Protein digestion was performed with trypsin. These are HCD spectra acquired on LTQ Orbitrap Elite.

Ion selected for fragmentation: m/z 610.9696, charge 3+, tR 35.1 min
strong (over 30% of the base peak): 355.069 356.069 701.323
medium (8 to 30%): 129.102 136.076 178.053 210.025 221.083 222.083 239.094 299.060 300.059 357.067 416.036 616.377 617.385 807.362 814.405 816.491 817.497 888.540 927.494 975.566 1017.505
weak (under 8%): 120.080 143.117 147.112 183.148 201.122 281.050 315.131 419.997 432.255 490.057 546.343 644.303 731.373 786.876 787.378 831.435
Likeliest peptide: NKQDTYGPLLGYNGYK
Confidence: good
Monoisotopic mass: 1829.8948 Da
Bond coverage: 6 of 15
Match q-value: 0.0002
Peak assignments:
| m/z | ion |
|---|---|
| 129.102 | y_1-H2O |
| 136.076 | imm. Y |
| 147.112 | y_1 |
| 644.303 | y_5 |
| 701.323 | y_6 |
| 807.362 | b_7 |
| 814.405 | y_7 |
| 927.494 | y_8 |
| 1017.505 | b_9 |